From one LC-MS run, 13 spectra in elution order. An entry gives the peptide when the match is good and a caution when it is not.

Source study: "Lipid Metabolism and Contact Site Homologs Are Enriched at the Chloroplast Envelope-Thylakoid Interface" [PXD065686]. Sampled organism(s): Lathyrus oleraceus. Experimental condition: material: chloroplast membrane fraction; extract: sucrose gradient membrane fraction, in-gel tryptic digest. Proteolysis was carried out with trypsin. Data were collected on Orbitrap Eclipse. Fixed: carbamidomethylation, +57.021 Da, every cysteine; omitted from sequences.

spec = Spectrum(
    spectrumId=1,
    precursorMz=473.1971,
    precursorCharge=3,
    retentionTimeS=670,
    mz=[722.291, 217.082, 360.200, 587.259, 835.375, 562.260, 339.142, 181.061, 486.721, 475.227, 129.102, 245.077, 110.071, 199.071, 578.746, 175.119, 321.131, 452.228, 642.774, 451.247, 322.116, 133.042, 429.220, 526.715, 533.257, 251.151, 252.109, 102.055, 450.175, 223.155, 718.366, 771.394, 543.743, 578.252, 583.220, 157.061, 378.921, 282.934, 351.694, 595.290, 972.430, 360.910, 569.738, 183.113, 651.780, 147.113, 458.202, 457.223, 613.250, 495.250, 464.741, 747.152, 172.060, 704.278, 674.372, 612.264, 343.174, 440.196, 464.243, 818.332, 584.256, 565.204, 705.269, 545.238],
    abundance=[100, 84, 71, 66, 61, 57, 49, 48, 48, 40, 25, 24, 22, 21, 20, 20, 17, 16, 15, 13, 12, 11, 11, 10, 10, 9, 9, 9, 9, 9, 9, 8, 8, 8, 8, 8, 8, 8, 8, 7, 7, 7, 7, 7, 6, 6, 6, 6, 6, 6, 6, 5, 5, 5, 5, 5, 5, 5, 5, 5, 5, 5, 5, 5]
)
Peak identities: 175.119 -> y1; 360.200 -> y3; 475.227 -> y4; 562.260 -> y5; 722.291 -> y6; 835.375 -> y7; 972.430 -> y8; 486.721 -> y8²⁺; 543.743 -> y9²⁺; 587.259 -> y10²⁺; 651.780 -> y11²⁺; 245.077 -> b2; 343.174 -> y3-NH3; 458.202 -> y4-NH3; 545.238 -> y5-NH3; 704.278 -> y6-H2O; 705.269 -> y6-NH3; 578.252 -> y10-H2O²⁺; 578.746 -> y10-NH3²⁺; 642.774 -> y11-H2O²⁺; 565.204 -> b5-H2O; 217.082 -> a2; 223.155 -> internal HI-CO; 251.151 -> internal HI; 252.109 -> internal NH; 321.131 -> internal SNH-H2O; 339.142 -> internal SNH; 452.228 -> internal SNHI; 102.055 -> Imm-E; 110.071 -> Imm-H; 133.042 -> Imm-C(cam)
ID: DESNHICSN(deam)GQR (very high)

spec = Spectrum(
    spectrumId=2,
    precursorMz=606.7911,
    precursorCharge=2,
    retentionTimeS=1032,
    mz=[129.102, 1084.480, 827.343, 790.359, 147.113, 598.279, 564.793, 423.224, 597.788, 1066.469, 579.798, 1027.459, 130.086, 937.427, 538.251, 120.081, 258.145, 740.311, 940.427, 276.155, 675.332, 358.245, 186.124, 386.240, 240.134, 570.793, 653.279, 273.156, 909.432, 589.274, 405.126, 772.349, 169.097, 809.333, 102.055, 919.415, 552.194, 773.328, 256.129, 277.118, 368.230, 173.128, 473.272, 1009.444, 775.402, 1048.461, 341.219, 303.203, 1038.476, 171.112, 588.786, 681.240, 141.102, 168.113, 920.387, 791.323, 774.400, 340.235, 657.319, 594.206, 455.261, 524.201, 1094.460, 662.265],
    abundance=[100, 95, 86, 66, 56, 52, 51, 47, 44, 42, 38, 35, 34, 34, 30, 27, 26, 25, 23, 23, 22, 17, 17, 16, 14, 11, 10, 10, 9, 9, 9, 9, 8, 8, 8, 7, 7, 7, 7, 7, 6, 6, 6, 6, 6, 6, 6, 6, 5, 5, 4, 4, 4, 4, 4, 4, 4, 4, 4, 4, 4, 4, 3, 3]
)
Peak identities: 147.113 -> y1; 276.155 -> y2; 423.224 -> y3; 538.251 -> y4; 653.279 -> y5; 740.311 -> y6; 827.343 -> y7; 940.427 -> y8; 1027.459 -> y9; 1084.480 -> y10; 186.124 -> b2; 273.156 -> b3; 386.240 -> b4; 473.272 -> b5; 675.332 -> b7; 790.359 -> b8; 937.427 -> b9; 1066.469 -> b10; 129.102 -> y1-H2O; 130.086 -> y1-NH3; 258.145 -> y2-H2O; 809.333 -> y7-H2O; 1009.444 -> y9-H2O; 168.113 -> b2-H2O; 169.097 -> b2-NH3; 256.129 -> b3-NH3; 368.230 -> b4-H2O; 455.261 -> b5-H2O; 657.319 -> b7-H2O; 772.349 -> b8-H2O; 773.328 -> b8-NH3; 919.415 -> b9-H2O; 1048.461 -> b10-H2O; 358.245 -> a4; 909.432 -> a9; 1038.476 -> a10; 597.788 -> parent-H2O²⁺; 598.279 -> parent-NH3²⁺; 277.118 -> internal FE; 405.126 -> internal SSN(deam)D; 102.055 -> Imm-E; 120.081 -> Imm-F
ID: KGSISSN(deam)DFEK (very high)

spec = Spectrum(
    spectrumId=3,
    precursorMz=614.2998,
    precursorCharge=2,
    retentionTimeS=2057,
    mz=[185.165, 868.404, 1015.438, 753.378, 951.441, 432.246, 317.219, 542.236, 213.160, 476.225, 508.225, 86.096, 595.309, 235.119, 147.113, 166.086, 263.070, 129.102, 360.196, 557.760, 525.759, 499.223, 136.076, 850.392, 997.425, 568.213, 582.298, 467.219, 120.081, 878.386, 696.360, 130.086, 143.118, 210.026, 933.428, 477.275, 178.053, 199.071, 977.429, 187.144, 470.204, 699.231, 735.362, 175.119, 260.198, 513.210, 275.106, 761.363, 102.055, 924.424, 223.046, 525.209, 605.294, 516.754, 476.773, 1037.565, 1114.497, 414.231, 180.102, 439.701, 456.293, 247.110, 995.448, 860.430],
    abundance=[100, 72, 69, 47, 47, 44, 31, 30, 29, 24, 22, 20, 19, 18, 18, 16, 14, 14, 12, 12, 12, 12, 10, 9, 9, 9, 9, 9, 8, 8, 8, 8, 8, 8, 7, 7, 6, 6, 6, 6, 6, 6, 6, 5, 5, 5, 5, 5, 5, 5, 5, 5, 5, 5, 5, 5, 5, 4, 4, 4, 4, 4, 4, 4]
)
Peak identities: 147.113 -> y1; 260.198 -> y2; 317.219 -> y3; 432.246 -> y4; 595.309 -> y5; 696.360 -> y6; 753.378 -> y7; 868.404 -> y8; 1015.438 -> y9; 508.225 -> y9²⁺; 557.760 -> y10²⁺; 213.160 -> b2; 360.196 -> b3; 129.102 -> y1-H2O; 130.086 -> y1-NH3; 735.362 -> y7-H2O; 850.392 -> y8-H2O; 951.441 -> y9-CH4SO; 997.425 -> y9-H2O; 476.225 -> y9-CH4SO²⁺; 499.223 -> y9-H2O²⁺; 525.759 -> y10-CH4SO²⁺; 185.165 -> a2; 582.298 -> parent-CH4SO²⁺; 605.294 -> parent-H2O²⁺; 247.110 -> internal VM(ox); 263.070 -> internal M(ox)D; 86.096 -> Imm-L/I; 136.076 -> Imm-Y
ID: LVM(ox)DGTYN(deam)GIK (very high)

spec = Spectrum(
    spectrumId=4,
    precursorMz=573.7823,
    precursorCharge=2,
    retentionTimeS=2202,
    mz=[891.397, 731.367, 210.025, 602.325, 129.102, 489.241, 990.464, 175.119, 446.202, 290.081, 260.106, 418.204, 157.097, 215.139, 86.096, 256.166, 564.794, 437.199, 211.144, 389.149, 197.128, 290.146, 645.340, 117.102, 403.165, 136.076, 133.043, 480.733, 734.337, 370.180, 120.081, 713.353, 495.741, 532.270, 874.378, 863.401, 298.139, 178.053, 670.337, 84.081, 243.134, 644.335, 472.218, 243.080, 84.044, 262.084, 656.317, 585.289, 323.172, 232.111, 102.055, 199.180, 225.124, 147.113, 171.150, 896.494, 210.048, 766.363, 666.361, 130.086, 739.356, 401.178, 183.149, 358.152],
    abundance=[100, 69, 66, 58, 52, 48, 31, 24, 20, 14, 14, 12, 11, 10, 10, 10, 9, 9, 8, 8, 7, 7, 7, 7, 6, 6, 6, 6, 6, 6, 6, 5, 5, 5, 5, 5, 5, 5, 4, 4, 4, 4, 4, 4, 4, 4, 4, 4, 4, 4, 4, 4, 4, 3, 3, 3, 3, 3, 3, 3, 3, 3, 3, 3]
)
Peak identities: 175.119 -> y1; 290.146 -> y2; 418.204 -> y3; 489.241 -> y4; 602.325 -> y5; 731.367 -> y6; 891.397 -> y7; 446.202 -> y7²⁺; 990.464 -> y8; 495.741 -> y8²⁺; 157.097 -> b2; 256.166 -> b3; 401.178 -> y3-NH3; 472.218 -> y4-NH3; 713.353 -> y6-H2O; 874.378 -> y7-NH3; 437.199 -> y7-H2O²⁺; 129.102 -> a2; 215.139 -> internal EL-CO; 225.124 -> internal EL-H2O; 232.111 -> internal VC-CO; 243.134 -> internal EL; 260.106 -> internal VC; 262.084 -> internal CE-CO; 290.081 -> internal CE; 389.149 -> internal VCE; 403.165 -> internal CEL; 84.044 -> Imm-E-H2O; 86.096 -> Imm-L/I; 102.055 -> Imm-E; 133.043 -> Imm-C(cam)
ID: GVVCELAQN(deam)R (very high)

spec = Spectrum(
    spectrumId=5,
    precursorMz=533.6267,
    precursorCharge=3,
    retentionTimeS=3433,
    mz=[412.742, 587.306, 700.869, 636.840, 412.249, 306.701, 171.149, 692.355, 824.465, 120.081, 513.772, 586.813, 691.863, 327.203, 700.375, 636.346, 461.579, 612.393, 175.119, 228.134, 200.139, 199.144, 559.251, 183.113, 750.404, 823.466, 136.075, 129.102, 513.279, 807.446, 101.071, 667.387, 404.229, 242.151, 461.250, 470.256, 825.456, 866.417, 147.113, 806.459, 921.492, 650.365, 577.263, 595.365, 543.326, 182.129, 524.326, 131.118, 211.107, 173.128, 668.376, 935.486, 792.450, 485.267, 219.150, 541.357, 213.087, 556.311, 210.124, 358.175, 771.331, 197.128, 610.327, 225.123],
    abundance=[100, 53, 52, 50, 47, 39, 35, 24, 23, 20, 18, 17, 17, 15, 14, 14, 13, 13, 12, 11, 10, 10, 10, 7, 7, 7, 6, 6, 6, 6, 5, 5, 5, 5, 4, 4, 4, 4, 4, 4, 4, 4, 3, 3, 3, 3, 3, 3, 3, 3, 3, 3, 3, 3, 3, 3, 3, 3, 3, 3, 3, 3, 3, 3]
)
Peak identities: 175.119 -> y1; 541.357 -> y4; 612.393 -> y5; 306.701 -> y5²⁺; 824.465 -> y7; 412.742 -> y7²⁺; 470.256 -> y8²⁺; 513.772 -> y9²⁺; 587.306 -> y10²⁺; 636.840 -> y11²⁺; 700.869 -> y12²⁺; 750.404 -> y13²⁺; 199.144 -> b2; 327.203 -> b3; 524.326 -> y4-NH3; 595.365 -> y5-NH3; 807.446 -> y7-NH3; 404.229 -> y7-NH3²⁺; 921.492 -> y8-H2O; 461.250 -> y8-H2O²⁺; 691.863 -> y12-H2O²⁺; 692.355 -> y12-NH3²⁺; 556.311 -> b5-NH3; 171.149 -> a2; 200.139 -> internal VQ-CO; 213.087 -> internal DP; 228.134 -> internal VQ; 650.365 -> internal PN(deam)APLR; 101.071 -> Imm-Q; 120.081 -> Imm-F
ID: VVQVFSDPN(deam)APLRR (very high)

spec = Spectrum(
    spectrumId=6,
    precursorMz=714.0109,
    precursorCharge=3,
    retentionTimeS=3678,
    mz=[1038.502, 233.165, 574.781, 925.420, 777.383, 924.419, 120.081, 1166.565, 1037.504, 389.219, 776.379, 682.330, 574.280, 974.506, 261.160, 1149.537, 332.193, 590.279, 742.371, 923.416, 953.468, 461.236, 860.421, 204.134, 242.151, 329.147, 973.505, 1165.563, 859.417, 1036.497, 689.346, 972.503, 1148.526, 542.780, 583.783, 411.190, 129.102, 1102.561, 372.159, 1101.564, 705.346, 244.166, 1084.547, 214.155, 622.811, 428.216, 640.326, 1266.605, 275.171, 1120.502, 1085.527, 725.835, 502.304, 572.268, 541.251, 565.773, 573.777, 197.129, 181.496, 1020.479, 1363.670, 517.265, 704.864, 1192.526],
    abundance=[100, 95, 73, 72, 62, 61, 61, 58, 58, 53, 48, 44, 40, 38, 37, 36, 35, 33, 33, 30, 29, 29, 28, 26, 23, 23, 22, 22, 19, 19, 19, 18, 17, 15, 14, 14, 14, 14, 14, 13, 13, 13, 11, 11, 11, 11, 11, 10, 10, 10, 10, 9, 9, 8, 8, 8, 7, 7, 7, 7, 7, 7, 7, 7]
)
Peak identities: 244.166 -> y2; 517.265 -> y5; 742.371 -> y7; 953.468 -> y9; 1266.605 -> y12; 1363.670 -> y13; 682.330 -> y13²⁺; 725.835 -> y14²⁺; 777.383 -> b8; 129.102 -> y1-H2O; 329.147 -> b4-H2O; 428.216 -> b5-H2O; 120.081 -> Imm-F
ID: SSATVPFSPPTDPNPQSGEPK (high)

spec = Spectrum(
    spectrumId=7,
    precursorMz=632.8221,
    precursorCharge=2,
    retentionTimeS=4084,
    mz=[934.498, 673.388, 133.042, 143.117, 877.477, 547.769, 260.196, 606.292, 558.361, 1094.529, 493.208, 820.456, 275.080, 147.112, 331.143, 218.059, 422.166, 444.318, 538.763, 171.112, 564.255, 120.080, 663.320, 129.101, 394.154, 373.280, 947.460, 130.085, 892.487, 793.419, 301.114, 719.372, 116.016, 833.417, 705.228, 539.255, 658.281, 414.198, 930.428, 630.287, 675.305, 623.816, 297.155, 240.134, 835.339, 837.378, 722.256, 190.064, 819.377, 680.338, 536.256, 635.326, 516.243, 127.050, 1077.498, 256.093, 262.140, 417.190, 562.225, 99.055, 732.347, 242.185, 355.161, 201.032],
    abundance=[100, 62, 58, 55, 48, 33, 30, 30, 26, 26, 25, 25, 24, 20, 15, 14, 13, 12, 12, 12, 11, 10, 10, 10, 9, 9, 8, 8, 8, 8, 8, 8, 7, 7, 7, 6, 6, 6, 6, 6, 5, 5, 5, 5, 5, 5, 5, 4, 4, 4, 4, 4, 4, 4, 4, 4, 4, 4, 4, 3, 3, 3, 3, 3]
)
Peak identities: 147.112 -> y1; 260.196 -> y2; 373.280 -> y3; 444.318 -> y4; 558.361 -> y5; 673.388 -> y6; 820.456 -> y7; 877.477 -> y8; 934.498 -> y9; 1094.529 -> y10; 547.769 -> y10²⁺; 171.112 -> b2; 331.143 -> b3; 129.101 -> y1-H2O; 130.085 -> y1-NH3; 242.185 -> y2-H2O; 1077.498 -> y10-NH3; 539.255 -> y10-NH3²⁺; 143.117 -> a2; 623.816 -> parent-H2O²⁺; 190.064 -> internal CG-CO; 218.059 -> internal CG; 275.080 -> internal CGG; 301.114 -> internal N(deam)NA; 414.198 -> internal N(deam)NAI; 120.080 -> Imm-F; 133.042 -> Imm-C(cam)
ID: GLCGGFN(deam)NAILK (high)

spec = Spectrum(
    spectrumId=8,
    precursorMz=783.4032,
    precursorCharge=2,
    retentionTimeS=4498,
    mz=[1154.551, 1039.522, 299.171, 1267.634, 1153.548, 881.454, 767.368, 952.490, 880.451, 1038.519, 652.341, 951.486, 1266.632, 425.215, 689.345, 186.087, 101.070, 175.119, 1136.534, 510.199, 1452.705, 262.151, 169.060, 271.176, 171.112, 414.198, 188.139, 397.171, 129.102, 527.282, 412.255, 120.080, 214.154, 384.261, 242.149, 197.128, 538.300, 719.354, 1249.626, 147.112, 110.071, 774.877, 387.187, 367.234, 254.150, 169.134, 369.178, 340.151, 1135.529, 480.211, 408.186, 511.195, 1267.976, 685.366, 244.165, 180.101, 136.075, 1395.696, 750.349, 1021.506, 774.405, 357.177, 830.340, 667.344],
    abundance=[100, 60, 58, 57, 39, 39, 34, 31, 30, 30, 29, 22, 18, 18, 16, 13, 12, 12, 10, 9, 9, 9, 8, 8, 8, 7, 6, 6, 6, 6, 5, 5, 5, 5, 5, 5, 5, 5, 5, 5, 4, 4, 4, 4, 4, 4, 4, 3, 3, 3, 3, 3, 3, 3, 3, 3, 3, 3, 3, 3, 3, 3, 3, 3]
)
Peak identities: 175.119 -> y1; 1038.519 -> y8; 1153.548 -> y9; 1266.632 -> y10; 171.112 -> b2; 299.171 -> b3; 412.255 -> b4; 527.282 -> b5; 750.349 -> y6-H2O; 1135.529 -> y9-H2O; 1136.534 -> y9-NH3; 271.176 -> a3; 384.261 -> a4; 357.177 -> internal QLD; 101.070 -> Imm-Q; 120.080 -> Imm-F; 1039.522 -> y8 iso1; 1154.551 -> y9 iso1; 1267.634 -> y10 iso1
ID: VAQLDNREAM(ox)FVR with an M+1 precursor (very low)

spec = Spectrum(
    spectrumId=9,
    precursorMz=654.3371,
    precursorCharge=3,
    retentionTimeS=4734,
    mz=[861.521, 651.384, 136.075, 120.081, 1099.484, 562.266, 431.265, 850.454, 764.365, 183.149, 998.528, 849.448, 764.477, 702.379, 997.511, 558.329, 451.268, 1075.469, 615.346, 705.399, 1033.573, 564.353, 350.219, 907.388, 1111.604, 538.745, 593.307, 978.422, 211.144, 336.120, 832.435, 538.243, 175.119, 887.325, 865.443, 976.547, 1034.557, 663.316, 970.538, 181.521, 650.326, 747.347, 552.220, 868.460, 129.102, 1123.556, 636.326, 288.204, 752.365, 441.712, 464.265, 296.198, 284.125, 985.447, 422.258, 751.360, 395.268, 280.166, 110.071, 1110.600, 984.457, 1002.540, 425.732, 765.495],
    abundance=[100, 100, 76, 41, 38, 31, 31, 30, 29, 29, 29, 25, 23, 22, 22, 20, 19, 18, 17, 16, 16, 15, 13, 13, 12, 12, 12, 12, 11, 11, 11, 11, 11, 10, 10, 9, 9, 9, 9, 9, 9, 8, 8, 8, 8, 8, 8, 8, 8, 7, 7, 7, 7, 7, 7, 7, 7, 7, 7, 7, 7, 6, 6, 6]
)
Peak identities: 175.119 -> y1; 288.204 -> y2; 451.268 -> y3; 564.353 -> y4; 651.384 -> y5; 861.521 -> y7; 431.265 -> y7²⁺; 976.547 -> y8; 1033.573 -> y9; 350.219 -> b3; 464.265 -> b4; 593.307 -> b5; 650.326 -> b6; 764.365 -> b7; 984.457 -> b9; 1099.484 -> b10; 422.258 -> y7-H2O²⁺; 747.347 -> b7-NH3; 183.149 -> internal PL-CO; 211.144 -> internal PL; 336.120 -> internal YGD; 110.071 -> Imm-H; 136.075 -> Imm-Y
ID: VLHNEGNYGDPLSLYLR with an M+1 precursor (very high)

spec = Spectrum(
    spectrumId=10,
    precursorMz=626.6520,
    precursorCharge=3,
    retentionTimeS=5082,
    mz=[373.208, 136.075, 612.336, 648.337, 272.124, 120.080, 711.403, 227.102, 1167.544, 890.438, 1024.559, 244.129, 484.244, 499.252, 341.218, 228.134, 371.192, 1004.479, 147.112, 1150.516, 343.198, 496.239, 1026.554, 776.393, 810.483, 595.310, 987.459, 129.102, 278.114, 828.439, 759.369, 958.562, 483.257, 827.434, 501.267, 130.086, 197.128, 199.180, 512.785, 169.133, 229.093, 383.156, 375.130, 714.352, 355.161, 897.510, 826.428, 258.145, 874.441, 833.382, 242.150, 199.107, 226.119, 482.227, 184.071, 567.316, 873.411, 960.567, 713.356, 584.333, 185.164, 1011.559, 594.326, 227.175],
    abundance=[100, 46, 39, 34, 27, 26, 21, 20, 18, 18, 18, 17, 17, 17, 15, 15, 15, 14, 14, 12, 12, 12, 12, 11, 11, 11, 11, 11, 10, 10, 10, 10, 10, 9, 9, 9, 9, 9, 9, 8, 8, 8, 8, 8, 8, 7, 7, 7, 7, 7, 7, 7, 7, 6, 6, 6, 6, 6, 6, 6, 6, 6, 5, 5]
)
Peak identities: 147.112 -> y1; 373.208 -> y3; 501.267 -> y4; 648.337 -> y5; 776.393 -> y6; 890.438 -> y7; 1004.479 -> y8; 1167.544 -> y9; 272.124 -> b3; 371.192 -> b4; 499.252 -> b5; 612.336 -> b6; 711.403 -> b7; 129.102 -> y1-H2O; 130.086 -> y1-NH3; 258.145 -> y2-H2O; 483.257 -> y4-H2O; 484.244 -> y4-NH3; 759.369 -> y6-NH3; 873.411 -> y7-NH3; 987.459 -> y8-NH3; 1150.516 -> y9-NH3; 482.227 -> b5-NH3; 594.326 -> b6-H2O; 595.310 -> b6-NH3; 244.129 -> a3; 343.198 -> a4; 199.107 -> internal PE-CO; 226.119 -> internal QP; 227.102 -> internal PE; 228.134 -> internal VQ; 229.093 -> internal NN; 242.150 -> internal QL; 278.114 -> internal YN; 341.218 -> internal VQL; 355.161 -> internal QPE; 120.080 -> Imm-F; 136.075 -> Imm-Y
ID: N(deam)GVVQLVYNNQFQPEK (high)

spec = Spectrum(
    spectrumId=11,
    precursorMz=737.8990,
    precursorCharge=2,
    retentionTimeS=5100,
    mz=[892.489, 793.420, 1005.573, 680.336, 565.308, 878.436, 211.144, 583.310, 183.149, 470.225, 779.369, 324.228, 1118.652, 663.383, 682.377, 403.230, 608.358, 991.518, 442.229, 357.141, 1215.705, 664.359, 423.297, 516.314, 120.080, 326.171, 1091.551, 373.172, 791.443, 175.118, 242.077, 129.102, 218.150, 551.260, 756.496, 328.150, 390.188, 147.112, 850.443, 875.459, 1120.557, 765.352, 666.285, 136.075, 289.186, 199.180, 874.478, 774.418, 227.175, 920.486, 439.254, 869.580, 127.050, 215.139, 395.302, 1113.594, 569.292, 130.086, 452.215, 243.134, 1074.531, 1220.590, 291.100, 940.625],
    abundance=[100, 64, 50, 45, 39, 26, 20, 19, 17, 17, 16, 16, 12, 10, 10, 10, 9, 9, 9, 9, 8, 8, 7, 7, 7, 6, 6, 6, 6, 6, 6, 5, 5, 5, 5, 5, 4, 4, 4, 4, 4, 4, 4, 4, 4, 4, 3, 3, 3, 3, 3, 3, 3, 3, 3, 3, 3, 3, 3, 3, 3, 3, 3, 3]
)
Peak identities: 175.118 -> y1; 565.308 -> y4; 680.336 -> y5; 793.420 -> y6; 892.489 -> y7; 1005.573 -> y8; 1118.652 -> y9; 1215.705 -> y10; 608.358 -> y10²⁺; 357.141 -> b4; 470.225 -> b5; 583.310 -> b6; 682.377 -> b7; 875.459 -> y7-NH3; 127.050 -> b2-H2O; 242.077 -> b3-H2O; 452.215 -> b5-H2O; 442.229 -> a5; 183.149 -> internal PL-CO; 199.180 -> internal LI-CO; 211.144 -> internal PL; 227.175 -> internal LI; 324.228 -> internal PLI; 326.171 -> internal DPL; 423.297 -> internal PLIV; 439.254 -> internal DPLI; 136.075 -> Imm-Y
ID: GSDPLIVLN(deam)NLYR (very high)

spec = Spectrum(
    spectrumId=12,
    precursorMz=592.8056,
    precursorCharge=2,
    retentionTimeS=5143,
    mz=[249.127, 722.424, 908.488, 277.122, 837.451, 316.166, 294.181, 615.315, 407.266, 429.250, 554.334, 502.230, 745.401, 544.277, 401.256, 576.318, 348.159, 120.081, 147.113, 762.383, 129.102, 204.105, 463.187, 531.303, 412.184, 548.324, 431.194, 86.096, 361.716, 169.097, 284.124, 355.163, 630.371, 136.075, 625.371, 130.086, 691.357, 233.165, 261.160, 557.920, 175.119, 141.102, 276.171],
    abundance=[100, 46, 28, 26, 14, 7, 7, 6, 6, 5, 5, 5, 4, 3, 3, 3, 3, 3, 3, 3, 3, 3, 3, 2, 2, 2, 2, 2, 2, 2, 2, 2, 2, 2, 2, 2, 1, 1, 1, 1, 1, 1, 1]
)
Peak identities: 147.113 -> y1; 294.181 -> y2; 407.266 -> y3; 554.334 -> y4; 625.371 -> y5; 722.424 -> y6; 361.716 -> y6²⁺; 837.451 -> y7; 908.488 -> y8; 277.122 -> b2; 348.159 -> b3; 463.187 -> b4; 129.102 -> y1-H2O; 130.086 -> y1-NH3; 276.171 -> y2-H2O; 249.127 -> a2; 141.102 -> internal PA-CO; 169.097 -> internal PA; 233.165 -> internal FL-CO; 261.160 -> internal FL; 284.124 -> internal ADP; 316.166 -> internal PAF; 355.163 -> internal ADPA; 429.250 -> internal PAFL; 431.194 -> internal DPAF; 576.318 -> internal PAFLF; 86.096 -> Imm-L/I; 120.081 -> Imm-F
ID: M(diox)LADPAFLFK (high)

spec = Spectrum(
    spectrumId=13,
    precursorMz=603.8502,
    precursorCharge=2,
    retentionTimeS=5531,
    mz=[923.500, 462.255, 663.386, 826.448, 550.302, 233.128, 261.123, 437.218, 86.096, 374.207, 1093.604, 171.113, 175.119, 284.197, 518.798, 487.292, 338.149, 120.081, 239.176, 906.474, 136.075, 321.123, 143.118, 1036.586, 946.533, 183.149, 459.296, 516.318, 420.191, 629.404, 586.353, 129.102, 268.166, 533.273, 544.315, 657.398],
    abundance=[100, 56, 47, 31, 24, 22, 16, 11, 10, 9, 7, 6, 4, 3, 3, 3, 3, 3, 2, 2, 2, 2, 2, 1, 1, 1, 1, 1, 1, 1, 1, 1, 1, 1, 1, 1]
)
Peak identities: 175.119 -> y1; 338.149 -> y2; 437.218 -> y3; 550.302 -> y4; 663.386 -> y5; 826.448 -> y6; 923.500 -> y7; 462.255 -> y7²⁺; 1036.586 -> y8; 518.798 -> y8²⁺; 1093.604 -> y9; 171.113 -> b2; 284.197 -> b3; 544.315 -> b5; 657.398 -> b6; 321.123 -> y2-NH3; 420.191 -> y3-NH3; 533.273 -> y4-NH3; 906.474 -> y7-NH3; 143.118 -> a2; 516.318 -> a5; 629.404 -> a6; 233.128 -> internal PY-CO; 261.123 -> internal PY; 268.166 -> internal GLP; 374.207 -> internal LPY; 487.292 -> internal LPYL; 86.096 -> Imm-L/I; 136.075 -> Imm-Y
ID: LGLPYLLVM(diox)R (high)